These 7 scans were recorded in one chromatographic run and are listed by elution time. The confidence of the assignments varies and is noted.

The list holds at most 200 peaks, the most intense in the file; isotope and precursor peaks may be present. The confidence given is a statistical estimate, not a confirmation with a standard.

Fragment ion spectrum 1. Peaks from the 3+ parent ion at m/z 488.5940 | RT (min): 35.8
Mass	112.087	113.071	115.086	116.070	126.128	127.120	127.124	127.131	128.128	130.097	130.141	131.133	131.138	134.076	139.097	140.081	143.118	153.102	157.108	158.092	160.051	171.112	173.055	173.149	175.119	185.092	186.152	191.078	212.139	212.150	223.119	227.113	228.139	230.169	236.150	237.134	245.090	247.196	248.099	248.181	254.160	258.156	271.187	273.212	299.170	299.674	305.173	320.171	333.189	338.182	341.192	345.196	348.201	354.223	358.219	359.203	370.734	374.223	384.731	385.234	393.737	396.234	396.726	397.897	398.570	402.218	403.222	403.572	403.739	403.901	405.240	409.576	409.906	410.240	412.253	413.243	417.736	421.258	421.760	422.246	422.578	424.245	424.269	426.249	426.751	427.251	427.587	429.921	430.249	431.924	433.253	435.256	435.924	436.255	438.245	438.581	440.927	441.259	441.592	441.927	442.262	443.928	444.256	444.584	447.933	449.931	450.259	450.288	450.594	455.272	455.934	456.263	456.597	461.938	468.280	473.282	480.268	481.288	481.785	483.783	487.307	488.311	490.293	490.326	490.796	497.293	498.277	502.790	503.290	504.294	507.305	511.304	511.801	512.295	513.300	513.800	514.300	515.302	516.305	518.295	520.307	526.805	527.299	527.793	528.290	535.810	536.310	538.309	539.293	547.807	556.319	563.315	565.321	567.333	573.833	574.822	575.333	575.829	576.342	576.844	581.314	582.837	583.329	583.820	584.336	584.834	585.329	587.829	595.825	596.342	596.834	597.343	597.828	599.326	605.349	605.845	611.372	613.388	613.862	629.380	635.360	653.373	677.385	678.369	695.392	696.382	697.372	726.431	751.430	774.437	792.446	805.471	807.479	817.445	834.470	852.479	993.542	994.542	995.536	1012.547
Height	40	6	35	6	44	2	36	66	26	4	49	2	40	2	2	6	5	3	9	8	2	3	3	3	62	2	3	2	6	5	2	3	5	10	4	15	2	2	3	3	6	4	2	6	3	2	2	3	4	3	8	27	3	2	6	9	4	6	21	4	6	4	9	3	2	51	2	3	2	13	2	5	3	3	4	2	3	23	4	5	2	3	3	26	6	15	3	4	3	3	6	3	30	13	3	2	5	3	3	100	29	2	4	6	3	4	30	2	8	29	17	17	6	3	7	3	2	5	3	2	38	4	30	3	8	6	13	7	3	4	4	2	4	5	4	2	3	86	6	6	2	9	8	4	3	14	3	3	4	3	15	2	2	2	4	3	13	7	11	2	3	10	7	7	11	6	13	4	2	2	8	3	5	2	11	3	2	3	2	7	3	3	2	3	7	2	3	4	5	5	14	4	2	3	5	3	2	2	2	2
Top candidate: (+229.16)-DGLPRT(+79.97)PSRR
Confidence: 0.75
Also possible: (+229.16)-DGLPRTPS(+79.97)RR (0.20)
The peaks do not settle the modification site.
Protein: Serine/arginine repetitive matrix protein 2 (SRRM2, Q9UQ35)
Ions assigned (top candidate):
  112.087 Imm-R-NH3
  126.128 tag reporter
  127.120 tag reporter
  127.124 tag reporter
  127.131 tag reporter
  128.128 tag reporter
  130.141 tag reporter
  131.133 tag reporter
  131.138 tag reporter
  157.108 y1-H2O
  158.092 y1-NH3
  175.119 y1
  230.169 tag ion
  258.156 y4^2
  341.192 internal PSR
  345.196 b1
  374.223 a2
  384.731 b5^2
  385.234 b5^2+i
  402.218 b2
  403.222 b2+i
  424.269 internal GLPR
  426.249 b6-H3PO4^2
  426.751 b6-H3PO4^2+i
  455.934 precursor-H3PO4^3
  497.293 b3-H2O
  498.277 y4-NH3
  511.304 y9-H3PO4^2
  515.302 b3
  516.305 b3+i
  518.295 b8-H3PO4^2
  596.342 b9-H3PO4^2
  751.430 b5-NH3

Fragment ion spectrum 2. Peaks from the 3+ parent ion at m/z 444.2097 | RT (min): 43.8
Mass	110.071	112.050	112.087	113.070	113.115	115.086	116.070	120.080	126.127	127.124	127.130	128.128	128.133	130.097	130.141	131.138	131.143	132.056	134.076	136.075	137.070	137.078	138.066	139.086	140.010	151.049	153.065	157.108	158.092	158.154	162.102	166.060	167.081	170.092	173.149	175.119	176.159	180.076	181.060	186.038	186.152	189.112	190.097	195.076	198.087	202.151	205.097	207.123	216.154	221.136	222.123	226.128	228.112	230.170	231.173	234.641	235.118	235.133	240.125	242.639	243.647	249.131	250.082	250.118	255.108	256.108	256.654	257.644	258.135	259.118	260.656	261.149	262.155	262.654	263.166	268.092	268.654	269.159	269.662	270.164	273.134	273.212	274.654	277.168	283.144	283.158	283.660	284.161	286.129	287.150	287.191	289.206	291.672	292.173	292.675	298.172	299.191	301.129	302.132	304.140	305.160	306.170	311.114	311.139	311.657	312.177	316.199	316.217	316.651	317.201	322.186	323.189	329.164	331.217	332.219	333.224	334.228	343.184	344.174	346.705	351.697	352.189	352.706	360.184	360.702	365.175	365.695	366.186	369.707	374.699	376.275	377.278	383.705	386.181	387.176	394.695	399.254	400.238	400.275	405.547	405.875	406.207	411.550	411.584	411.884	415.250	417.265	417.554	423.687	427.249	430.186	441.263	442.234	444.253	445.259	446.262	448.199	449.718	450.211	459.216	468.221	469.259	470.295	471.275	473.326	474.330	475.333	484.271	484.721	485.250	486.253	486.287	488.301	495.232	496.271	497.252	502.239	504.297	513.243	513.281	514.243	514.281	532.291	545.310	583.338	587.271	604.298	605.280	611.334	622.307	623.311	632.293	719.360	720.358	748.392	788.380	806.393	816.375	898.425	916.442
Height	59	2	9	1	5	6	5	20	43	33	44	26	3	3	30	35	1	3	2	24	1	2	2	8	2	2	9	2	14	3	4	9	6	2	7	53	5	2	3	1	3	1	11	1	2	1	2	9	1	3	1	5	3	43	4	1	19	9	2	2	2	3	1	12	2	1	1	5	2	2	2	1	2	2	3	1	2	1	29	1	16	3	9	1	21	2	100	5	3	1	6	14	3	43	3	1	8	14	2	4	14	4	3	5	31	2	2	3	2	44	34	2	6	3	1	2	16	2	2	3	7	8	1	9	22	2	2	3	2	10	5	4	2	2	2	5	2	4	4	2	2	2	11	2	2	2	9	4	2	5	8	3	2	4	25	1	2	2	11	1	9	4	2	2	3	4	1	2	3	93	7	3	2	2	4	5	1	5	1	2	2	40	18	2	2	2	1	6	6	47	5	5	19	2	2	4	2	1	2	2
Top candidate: (+229.16)-SQS(+79.97)PHYFR
Confidence: 0.99
Explained intensity: 58%
Cleavages seen: 6 of 7
Protein: G patch domain-containing protein 8 (GPATCH8, Q9UKJ3)
Order not shown by the fragments: Q2-S3
Ions assigned:
  110.071 Imm-H
  112.087 Imm-R-NH3
  120.080 Imm-F
  126.127 tag reporter
  127.124 tag reporter
  127.130 tag reporter
  128.128 tag reporter
  128.133 tag reporter
  130.141 tag reporter
  131.138 tag reporter
  131.143 tag reporter
  136.075 Imm-Y
  137.078 Imm-Y+i
  157.108 y1-H2O
  158.092 y1-NH3
  175.119 y1
  207.123 internal PH-CO
  230.170 tag ion
  231.173 tag ion+i
  235.118 internal PH
  273.134 internal HY-CO
  283.144 internal YF-CO
  289.206 a1
  301.129 internal HY
  302.132 internal HY+i
  305.160 y2-NH3
  311.139 internal YF
  311.657 y4^2
  317.201 b1
  322.186 y2
  323.189 y2+i
  360.184 y5^2
  374.699 b5-H3PO4^2
  394.695 y6-H3PO4^2
  411.550 precursor-H3PO4^3
  411.884 precursor-H3PO4^3+i
  417.265 a2
  423.687 b5^2
  427.249 b2-H2O
  448.199 internal HYF
  468.221 y3-NH3
  485.250 y3
  486.253 y3+i
  514.281 b3-H3PO4
  604.298 y4-H2O
  605.280 y4-NH3
  611.334 b4-H3PO4
  622.307 y4
  623.311 y4+i
  719.360 y5
  720.358 y5+i
  748.392 b5-H3PO4
  788.380 y6-H3PO4
  916.442 y7-H3PO4

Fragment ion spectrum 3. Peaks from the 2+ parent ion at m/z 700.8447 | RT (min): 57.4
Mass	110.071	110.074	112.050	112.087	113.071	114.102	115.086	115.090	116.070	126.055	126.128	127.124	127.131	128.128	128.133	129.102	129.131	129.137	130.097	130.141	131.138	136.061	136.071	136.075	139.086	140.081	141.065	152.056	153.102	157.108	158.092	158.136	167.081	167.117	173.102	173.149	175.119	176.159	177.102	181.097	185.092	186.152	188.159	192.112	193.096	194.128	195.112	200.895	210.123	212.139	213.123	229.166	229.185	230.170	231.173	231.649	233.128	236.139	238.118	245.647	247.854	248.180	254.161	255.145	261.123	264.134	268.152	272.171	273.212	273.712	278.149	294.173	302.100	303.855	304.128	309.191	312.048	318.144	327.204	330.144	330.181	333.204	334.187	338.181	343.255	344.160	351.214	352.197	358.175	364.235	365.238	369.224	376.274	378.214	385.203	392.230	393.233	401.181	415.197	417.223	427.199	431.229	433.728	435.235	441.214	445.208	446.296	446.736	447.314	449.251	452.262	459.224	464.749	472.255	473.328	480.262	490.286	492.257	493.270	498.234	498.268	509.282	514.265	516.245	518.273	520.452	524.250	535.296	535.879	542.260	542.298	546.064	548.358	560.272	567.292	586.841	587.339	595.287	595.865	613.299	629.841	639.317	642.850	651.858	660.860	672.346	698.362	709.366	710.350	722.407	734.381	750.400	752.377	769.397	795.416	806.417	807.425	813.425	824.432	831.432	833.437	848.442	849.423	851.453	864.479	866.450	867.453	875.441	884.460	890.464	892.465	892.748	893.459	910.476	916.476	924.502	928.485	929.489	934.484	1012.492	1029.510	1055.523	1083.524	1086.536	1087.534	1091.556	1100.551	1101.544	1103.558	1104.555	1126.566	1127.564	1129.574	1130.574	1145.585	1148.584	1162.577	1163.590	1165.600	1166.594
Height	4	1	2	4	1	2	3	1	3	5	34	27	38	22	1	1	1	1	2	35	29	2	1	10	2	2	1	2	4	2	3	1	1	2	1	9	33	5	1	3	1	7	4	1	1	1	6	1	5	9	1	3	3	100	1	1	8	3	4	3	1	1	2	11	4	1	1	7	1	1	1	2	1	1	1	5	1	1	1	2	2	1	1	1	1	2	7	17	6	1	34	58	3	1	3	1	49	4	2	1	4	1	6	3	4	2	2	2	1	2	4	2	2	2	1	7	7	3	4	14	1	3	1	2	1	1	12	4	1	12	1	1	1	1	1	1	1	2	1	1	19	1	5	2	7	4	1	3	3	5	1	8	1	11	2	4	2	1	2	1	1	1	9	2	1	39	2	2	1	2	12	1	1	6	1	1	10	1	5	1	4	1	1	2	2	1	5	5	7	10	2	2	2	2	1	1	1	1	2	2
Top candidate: (+229.16)-YPPYTT(+79.97)PPR
Confidence: 0.99
Explained intensity: 55%
Cleavages seen: 8 of 8
Protein: Kinesin-like protein KIF1C (KIF1C, O43896)
Order not shown by the fragments: none
Ions assigned:
  112.087 Imm-R-NH3
  126.128 tag reporter
  127.124 tag reporter
  127.131 tag reporter
  128.128 tag reporter
  128.133 tag reporter
  129.131 tag reporter
  129.137 tag reporter
  130.141 tag reporter
  131.138 tag reporter
  136.075 Imm-Y
  157.108 y1-H2O
  158.092 y1-NH3
  175.119 y1
  230.170 tag ion
  231.173 tag ion+i
  254.161 y2-H2O
  255.145 y2-NH3
  272.171 y2
  351.214 y3-H2O
  352.197 y3-NH3
  358.175 internal PPY
  365.238 a1
  369.224 y3
  393.233 b1
  452.262 y4-H3PO4
  459.224 internal PPYT
  490.286 b2
  587.339 b3
  651.858 precursor-H3PO4^2
  722.407 a4
  750.400 b4
  813.425 y7-H3PO4
  833.437 b5-H2O
  851.453 b5
  910.476 y8-H3PO4
  934.484 b6-H3PO4

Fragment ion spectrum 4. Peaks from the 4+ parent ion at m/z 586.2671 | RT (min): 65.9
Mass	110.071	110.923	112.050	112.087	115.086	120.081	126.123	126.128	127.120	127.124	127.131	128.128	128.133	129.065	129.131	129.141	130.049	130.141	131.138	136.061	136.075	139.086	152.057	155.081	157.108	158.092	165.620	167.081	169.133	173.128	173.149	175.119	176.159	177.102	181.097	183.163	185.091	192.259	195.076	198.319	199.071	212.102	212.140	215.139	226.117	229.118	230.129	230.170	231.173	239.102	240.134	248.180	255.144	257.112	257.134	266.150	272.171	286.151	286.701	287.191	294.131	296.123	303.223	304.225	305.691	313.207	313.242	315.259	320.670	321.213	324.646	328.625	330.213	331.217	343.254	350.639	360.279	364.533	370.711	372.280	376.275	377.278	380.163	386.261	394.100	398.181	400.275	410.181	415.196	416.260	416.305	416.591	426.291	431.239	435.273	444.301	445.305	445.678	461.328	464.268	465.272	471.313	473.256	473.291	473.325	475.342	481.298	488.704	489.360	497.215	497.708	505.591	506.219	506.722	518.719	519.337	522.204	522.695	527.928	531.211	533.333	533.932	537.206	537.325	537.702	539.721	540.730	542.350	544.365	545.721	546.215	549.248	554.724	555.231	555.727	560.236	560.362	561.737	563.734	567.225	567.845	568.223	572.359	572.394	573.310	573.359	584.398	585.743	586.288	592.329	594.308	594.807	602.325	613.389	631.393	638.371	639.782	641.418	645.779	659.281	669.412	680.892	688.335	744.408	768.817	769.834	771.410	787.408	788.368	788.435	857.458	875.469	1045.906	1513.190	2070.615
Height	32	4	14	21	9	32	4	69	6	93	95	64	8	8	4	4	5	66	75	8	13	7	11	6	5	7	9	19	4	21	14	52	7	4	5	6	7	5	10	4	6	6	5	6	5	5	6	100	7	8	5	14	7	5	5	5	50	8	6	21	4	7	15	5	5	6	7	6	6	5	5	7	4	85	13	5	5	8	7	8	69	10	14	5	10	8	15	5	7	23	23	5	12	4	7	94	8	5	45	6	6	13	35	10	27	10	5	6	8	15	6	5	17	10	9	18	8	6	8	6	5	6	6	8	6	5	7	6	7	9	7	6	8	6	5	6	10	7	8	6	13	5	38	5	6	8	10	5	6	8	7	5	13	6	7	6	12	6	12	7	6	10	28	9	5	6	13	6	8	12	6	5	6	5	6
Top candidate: no peptide assigned

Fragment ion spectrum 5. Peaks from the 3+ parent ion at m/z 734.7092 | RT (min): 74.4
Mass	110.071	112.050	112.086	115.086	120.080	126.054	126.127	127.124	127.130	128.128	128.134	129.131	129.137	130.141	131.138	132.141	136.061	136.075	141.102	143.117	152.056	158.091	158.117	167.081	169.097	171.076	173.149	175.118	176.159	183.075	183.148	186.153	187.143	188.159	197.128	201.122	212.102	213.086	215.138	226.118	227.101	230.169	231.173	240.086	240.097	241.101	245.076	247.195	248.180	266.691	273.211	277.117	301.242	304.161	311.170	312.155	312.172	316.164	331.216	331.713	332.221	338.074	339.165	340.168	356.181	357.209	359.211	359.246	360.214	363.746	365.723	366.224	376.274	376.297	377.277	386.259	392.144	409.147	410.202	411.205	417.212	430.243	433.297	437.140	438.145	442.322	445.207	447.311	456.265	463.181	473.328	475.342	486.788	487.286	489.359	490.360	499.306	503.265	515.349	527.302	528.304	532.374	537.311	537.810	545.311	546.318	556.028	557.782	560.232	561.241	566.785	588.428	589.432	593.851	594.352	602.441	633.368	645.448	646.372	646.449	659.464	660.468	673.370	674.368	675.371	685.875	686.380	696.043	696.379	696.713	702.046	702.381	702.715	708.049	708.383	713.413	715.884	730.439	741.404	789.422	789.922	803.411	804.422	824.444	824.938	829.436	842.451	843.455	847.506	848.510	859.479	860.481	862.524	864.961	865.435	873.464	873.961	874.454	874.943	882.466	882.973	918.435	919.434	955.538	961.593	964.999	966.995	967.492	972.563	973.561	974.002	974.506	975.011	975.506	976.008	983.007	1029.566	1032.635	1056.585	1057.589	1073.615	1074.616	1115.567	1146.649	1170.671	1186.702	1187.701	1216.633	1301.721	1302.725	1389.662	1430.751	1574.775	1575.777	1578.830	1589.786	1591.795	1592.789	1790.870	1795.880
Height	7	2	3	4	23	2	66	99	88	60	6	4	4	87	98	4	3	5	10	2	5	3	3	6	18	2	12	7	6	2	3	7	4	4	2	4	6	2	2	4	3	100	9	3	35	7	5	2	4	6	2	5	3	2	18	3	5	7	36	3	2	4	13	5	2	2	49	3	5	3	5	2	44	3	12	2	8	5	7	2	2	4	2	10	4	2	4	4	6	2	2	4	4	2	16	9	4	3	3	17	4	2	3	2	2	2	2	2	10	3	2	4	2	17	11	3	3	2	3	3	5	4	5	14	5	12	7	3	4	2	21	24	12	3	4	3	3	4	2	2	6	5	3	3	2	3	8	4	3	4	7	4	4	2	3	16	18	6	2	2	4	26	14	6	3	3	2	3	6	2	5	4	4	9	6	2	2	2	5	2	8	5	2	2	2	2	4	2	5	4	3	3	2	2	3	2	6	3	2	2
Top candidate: (+229.16)-EPAFEDITLES(+79.97)ERK(+229.16)
Confidence: 0.99
Explained intensity: 64%
Cleavages seen: 8 of 13
Protein: Pre-mRNA-processing factor 40 homolog A (PRPF40A, O75400)
Order not shown by the fragments: I7-E12
Ions assigned:
  112.086 Imm-R-NH3
  120.080 Imm-F
  126.127 tag reporter
  127.124 tag reporter
  127.130 tag reporter
  128.128 tag reporter
  128.134 tag reporter
  129.131 tag reporter
  129.137 tag reporter
  130.141 tag reporter
  131.138 tag reporter
  132.141 tag reporter+i
  230.169 tag ion
  231.173 tag ion+i
  266.691 y2^2
  316.164 internal PAF
  359.211 b1
  359.246 y1-NH3
  360.214 b1+i
  365.723 y4-H3PO4^2
  366.224 y4-H3PO4^2+i
  376.274 y1
  377.277 y1+i
  392.144 internal FED
  430.243 y5-H3PO4^2
  445.207 internal PAFE
  456.265 b2
  463.181 internal AFED
  486.788 y6-H3PO4^2
  487.286 y6-H3PO4^2+i
  499.306 a3
  515.349 y2-NH3
  527.302 b3
  528.304 b3+i
  532.374 y2
  537.311 y7-H3PO4^2
  537.810 y7-H3PO4^2+i
  560.232 internal PAFED
  561.241 internal PAFED+i
  593.851 y8-H3PO4^2
  594.352 y8-H3PO4^2+i
  646.372 a4
  674.368 b4
  675.371 b4+i
  702.046 precursor-H3PO4^3
  702.381 precursor-H3PO4^3+i
  702.715 precursor-H3PO4^3+2i
  715.884 y10-H3PO4^2
  730.439 y4-H3PO4
  789.422 y11-H3PO4^2
  803.411 b5
  859.479 y5-H3PO4
  860.481 y5-H3PO4+i
  873.464 y13-H3PO4^2
  873.961 y13-H3PO4^2+i
  918.435 b6
  919.434 b6+i
  972.563 y6-H3PO4
  973.561 y6-H3PO4+i
  1073.615 y7-H3PO4
  1074.616 y7-H3PO4+i
  1186.702 y8-H3PO4
  1301.721 y9-H3PO4
  1302.725 y9-H3PO4+i
  1430.751 y10-H3PO4

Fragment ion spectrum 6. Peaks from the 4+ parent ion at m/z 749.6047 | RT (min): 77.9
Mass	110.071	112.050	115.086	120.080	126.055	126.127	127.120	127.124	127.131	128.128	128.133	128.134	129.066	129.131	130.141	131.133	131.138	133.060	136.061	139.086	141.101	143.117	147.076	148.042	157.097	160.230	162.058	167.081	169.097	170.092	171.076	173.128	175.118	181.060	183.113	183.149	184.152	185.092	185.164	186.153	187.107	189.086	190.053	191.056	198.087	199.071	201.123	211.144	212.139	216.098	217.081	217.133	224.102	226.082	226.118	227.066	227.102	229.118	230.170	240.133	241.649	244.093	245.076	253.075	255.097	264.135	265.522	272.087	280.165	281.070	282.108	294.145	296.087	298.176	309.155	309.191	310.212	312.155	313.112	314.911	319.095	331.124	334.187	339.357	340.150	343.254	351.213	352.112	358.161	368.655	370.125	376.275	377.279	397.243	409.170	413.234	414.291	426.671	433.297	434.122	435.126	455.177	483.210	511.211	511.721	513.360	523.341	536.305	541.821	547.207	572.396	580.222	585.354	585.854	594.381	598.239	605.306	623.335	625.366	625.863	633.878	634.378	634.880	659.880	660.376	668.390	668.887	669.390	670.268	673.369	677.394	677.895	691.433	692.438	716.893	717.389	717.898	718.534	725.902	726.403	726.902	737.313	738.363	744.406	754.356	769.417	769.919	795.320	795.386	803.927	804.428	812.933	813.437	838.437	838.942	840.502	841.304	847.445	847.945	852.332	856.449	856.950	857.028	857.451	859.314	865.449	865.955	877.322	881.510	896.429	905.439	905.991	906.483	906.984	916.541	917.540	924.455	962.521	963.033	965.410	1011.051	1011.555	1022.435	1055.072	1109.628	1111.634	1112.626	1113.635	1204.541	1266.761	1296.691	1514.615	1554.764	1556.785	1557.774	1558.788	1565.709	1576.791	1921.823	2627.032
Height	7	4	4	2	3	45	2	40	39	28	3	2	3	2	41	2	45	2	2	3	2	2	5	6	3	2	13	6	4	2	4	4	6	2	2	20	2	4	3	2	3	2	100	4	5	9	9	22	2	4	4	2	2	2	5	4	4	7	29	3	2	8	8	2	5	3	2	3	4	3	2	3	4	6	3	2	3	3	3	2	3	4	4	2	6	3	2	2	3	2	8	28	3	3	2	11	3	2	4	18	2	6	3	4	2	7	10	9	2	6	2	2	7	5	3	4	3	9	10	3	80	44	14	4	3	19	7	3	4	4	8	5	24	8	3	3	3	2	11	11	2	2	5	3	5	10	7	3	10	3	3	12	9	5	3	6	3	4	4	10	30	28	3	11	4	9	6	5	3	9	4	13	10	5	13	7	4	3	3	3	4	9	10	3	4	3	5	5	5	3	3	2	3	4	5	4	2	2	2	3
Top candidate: (+42.01)-M(+15.99)EDLDQSPLVSSSDS(+79.97)PPRPQPAFK(+229.16)
Confidence: 0.98
Explained intensity: 71%
Cleavages seen: 13 of 23
Protein: Reticulon-4 (RTN4, Q9NQC3)
Order not shown by the fragments: D5-S7, P8-V10, S11-S15, P17-R18, P19-Q20
Ions assigned:
  120.080 Imm-F
  126.127 tag reporter
  127.120 tag reporter
  127.124 tag reporter
  127.131 tag reporter
  128.128 tag reporter
  128.133 tag reporter
  128.134 tag reporter
  129.131 tag reporter
  130.141 tag reporter
  131.133 tag reporter
  131.138 tag reporter
  141.101 internal PA-CO
  157.097 internal SP-CO
  162.058 a1
  167.081 internal SP-H2O
  169.097 internal PA
  183.149 internal PL-CO
  184.152 internal PL-CO+i
  185.092 internal SP
  187.107 internal VS
  190.053 b1
  191.056 b1+i
  198.087 internal QS-H2O
  201.123 internal DL-CO
  211.144 internal PL
  216.098 internal QS
  217.081 internal ED-CO
  226.118 internal PQ
  227.066 internal ED-H2O
  229.118 internal DL
  230.170 tag ion
  244.093 internal DQ
  245.076 internal ED
  255.097 b2-CH4SO
  280.165 internal SPL-H2O
  298.176 internal SPL
  310.212 internal PLV
  313.112 internal DQS-H2O
  319.095 b2
  331.124 internal DQS
  340.150 internal EDL-H2O
  351.213 internal PPR
  358.161 internal EDL
  370.125 b3-CH4SO
  376.275 y1
  377.279 y1+i
  397.243 internal SPLV
  434.122 b3
  435.126 b3+i
  483.210 b4-CH4SO
  523.341 y2
  547.207 b4
  585.354 y8^2
  585.854 y8^2+i
  594.381 y3
  598.239 b5-CH4SO
  625.366 y9-NH3^2
  625.863 y9-NH3^2+i
  633.878 y9^2
  634.378 y9^2+i
  634.880 y9^2+2i
  668.390 y10-H3PO4^2
  668.887 y10-H3PO4^2+i
  669.390 y10-H3PO4^2+2i
  691.433 y4
  692.438 y4+i
  725.902 y11-H3PO4^2
  726.403 y11-H3PO4^2+i
  726.902 y11-H3PO4^2+2i
  769.417 y12-H3PO4^2
  769.919 y12-H3PO4^2+i
  812.933 y13-H3PO4^2
  813.437 y13-H3PO4^2+i
  856.449 y14-H3PO4^2
  856.950 y14-H3PO4^2+i
  857.451 y14-H3PO4^2+2i
  859.314 b7-H2O
  877.322 b7
  896.429 y14-H2O^2
  905.439 y14^2
  905.991 y15-H3PO4^2
  916.541 y6
  917.540 y6+i
  962.521 y16-H3PO4^2
  1011.051 y17-H3PO4^2
  1011.555 y17-H3PO4^2+i
  1266.761 y9

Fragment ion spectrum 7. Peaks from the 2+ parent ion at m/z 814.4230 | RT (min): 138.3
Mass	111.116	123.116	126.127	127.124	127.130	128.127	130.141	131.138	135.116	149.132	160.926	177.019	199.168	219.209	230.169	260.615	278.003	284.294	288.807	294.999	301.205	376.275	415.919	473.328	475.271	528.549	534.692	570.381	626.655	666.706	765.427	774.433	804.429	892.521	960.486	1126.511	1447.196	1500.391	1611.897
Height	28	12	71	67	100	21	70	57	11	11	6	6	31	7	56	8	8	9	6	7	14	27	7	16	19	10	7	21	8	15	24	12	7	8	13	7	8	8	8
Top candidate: (+229.16)-ASSLSESS(+79.97)PPK(+229.16)
Confidence: 0.85
Also possible: (+229.16)-ASSLSES(+79.97)SPPK(+229.16) (0.15)
The peaks do not settle the modification site.
Explained intensity: 70%
Cleavages seen: 6 of 10
Protein: LIM domain and actin-binding protein 1 (LIMA1, Q9UHB6)
Order not shown by the fragments: L4-E6, S7-S8
Ions assigned (top candidate):
  126.127 tag reporter
  127.124 tag reporter
  127.130 tag reporter
  128.127 tag reporter
  130.141 tag reporter
  131.138 tag reporter
  230.169 tag ion
  301.205 b1
  376.275 y1
  473.328 y2
  475.271 b3
  570.381 y3
  765.427 precursor-H3PO4^2
  804.429 b6
  960.486 b8-H3PO4

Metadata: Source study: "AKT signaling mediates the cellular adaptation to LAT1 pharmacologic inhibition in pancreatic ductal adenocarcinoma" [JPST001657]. The material is from Homo sapiens. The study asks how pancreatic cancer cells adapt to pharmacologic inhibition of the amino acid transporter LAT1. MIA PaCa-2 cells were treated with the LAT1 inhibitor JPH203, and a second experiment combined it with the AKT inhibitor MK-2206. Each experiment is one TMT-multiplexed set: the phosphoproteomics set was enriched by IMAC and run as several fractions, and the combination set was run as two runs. Cell lysates digested, labelled with tandem mass tags, phosphopeptides enriched by immobilized metal affinity chromatography (stepwise elution fractions); LC-MS/MS on a Q Exactive with MS2-based TMT quantitation. The protein sample was treated with trypsin for digestion. The measurements were made on Q Exactive.